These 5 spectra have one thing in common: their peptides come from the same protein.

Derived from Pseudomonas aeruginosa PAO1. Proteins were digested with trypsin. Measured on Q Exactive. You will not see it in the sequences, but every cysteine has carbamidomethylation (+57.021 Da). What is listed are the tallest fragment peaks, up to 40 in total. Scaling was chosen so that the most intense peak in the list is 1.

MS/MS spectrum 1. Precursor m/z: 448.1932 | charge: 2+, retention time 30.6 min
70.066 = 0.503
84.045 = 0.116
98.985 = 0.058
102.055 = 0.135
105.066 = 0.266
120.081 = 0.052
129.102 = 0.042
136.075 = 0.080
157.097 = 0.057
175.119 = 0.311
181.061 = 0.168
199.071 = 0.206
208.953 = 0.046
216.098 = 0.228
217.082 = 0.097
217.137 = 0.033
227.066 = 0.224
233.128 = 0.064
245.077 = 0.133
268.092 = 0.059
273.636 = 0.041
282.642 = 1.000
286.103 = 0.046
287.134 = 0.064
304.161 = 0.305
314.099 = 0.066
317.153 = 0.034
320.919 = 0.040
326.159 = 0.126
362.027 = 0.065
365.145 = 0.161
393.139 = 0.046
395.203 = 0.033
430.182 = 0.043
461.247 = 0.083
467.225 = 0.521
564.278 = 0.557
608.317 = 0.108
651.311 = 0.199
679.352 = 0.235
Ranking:
1. EDSPYER: secure, 99%
Fragment annotation: {"70.066": "Imm-P", "84.045": "Imm-E-H2O", "102.055": "a1", "136.075": "Imm-Y", "175.119": "y1", "217.082": "a2", "227.066": "b2-H2O", "245.077": "b2", "273.636": "y4-H2O^2", "282.642": "y4^2", "287.134": "y2-NH3", "304.161": "y2", "314.099": "b3-H2O", "317.153": "y5-H2O^2", "326.159": "y5^2", "467.225": "y3", "564.278": "y4", "651.311": "y5"}

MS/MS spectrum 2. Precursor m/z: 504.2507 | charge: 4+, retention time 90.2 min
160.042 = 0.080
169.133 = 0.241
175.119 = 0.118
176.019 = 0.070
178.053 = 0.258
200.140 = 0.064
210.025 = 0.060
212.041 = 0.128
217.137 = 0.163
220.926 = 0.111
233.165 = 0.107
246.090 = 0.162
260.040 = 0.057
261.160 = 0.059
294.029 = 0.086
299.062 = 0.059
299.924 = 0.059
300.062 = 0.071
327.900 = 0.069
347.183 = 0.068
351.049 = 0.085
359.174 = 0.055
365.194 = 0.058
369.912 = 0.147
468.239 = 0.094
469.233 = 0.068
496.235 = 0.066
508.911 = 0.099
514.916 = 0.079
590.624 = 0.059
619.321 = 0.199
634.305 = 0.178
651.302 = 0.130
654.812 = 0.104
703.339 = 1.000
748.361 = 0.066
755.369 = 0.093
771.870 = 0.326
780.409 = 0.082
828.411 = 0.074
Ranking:
1. IMNIHPGVTREDSPYER: secure, 99%
Fragment annotation: {"175.119": "y1", "217.137": "a2", "246.090": "MN internal", "359.174": "b3", "365.194": "NIH internal", "469.233": "y12^3", "496.235": "MNIH internal", "514.916": "y13^3", "590.624": "y15^3", "634.305": "y16^3", "654.812": "y11^2", "703.339": "y12^2", "771.870": "y13^2", "828.411": "y14^2"}

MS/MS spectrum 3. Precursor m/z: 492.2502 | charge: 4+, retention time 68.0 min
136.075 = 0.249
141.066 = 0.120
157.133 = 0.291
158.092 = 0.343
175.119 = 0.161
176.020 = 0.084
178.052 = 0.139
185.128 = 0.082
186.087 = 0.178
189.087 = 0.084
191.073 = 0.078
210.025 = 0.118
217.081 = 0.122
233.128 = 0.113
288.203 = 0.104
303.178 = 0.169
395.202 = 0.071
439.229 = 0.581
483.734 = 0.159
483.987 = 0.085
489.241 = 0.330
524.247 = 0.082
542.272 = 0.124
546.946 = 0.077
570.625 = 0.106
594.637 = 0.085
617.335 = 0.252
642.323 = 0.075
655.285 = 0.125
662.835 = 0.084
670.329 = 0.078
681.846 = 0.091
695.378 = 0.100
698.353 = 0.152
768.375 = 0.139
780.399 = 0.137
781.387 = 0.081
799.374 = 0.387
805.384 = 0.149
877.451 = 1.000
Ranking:
1. NAAADKAGQYVPYKGEQR: secure, 99%
Fragment annotation: {"136.075": "Imm-Y", "158.092": "a2", "175.119": "y1", "186.087": "b2", "303.178": "y2", "439.229": "y7^2", "489.241": "y4", "546.946": "y14^3", "570.625": "y15^3", "617.335": "y5", "642.323": "b7", "662.835": "y11^2", "698.353": "y12^2", "780.399": "y6", "877.451": "y7"}

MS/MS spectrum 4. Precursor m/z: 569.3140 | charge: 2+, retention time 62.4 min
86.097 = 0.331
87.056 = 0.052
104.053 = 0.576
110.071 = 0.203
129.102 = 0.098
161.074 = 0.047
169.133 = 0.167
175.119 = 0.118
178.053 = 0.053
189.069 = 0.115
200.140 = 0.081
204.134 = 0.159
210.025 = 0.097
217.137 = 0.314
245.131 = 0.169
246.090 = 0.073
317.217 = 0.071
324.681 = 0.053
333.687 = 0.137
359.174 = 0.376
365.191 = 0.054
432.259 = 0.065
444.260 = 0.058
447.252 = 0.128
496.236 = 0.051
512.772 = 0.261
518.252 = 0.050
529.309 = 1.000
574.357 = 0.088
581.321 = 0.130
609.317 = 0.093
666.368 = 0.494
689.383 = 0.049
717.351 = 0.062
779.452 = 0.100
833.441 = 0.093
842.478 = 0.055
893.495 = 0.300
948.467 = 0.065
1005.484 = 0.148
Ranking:
1. IMNIHPGVTR: secure, 99%
Fragment annotation: {"86.097": "Imm-L/I", "87.056": "Imm-N", "104.053": "Imm-M", "110.071": "Imm-H", "175.119": "y1", "217.137": "a2", "245.131": "b2", "246.090": "MN internal", "324.681": "y6-H2O^2", "333.687": "y6^2", "359.174": "b3", "365.191": "NIH internal", "432.259": "y4", "447.252": "y8^2", "496.236": "MNIH internal", "512.772": "y9^2", "529.309": "y5", "581.321": "a5", "609.317": "b5", "666.368": "y6", "779.452": "y7", "893.495": "y8"}

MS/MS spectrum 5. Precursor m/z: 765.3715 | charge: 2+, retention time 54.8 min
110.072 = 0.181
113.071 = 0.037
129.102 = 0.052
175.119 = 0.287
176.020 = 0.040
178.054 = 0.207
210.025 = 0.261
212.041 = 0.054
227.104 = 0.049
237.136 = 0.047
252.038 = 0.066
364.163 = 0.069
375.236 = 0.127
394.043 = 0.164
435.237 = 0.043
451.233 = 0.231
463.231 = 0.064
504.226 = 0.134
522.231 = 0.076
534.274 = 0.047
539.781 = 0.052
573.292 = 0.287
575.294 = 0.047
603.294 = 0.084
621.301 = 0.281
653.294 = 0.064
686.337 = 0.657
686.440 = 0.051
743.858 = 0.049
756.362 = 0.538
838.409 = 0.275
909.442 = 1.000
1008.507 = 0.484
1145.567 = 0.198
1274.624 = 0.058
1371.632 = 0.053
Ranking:
1. GTPEHVAGKSDFER: secure, 99%
Fragment annotation: {"110.072": "Imm-H", "175.119": "y1", "227.104": "PE internal", "237.136": "HV internal", "364.163": "PEH internal", "451.233": "y3", "463.231": "PEHV internal", "504.226": "b5-H2O", "522.231": "b5", "573.292": "y10^2", "603.294": "b6-H2O", "621.301": "b6", "653.294": "y5", "686.337": "y12^2", "756.362": "parent-H2O^2", "838.409": "y7", "909.442": "y8", "1008.507": "y9", "1145.567": "y10", "1274.624": "y11"}

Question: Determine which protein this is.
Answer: phosphoribosylglycinamide formyltransferase 1 (pvdF, Q9I184).

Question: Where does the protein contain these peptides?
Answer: NAAADKAGQYVPYKGEQR (14-31), GTPEHVAGKSDFER (116-129), IMNIHPGVTR (166-175), IMNIHPGVTREDSPYER (166-182), EDSPYER (176-182).

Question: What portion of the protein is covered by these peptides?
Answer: Together they cover 49 out of 275 residues (18%).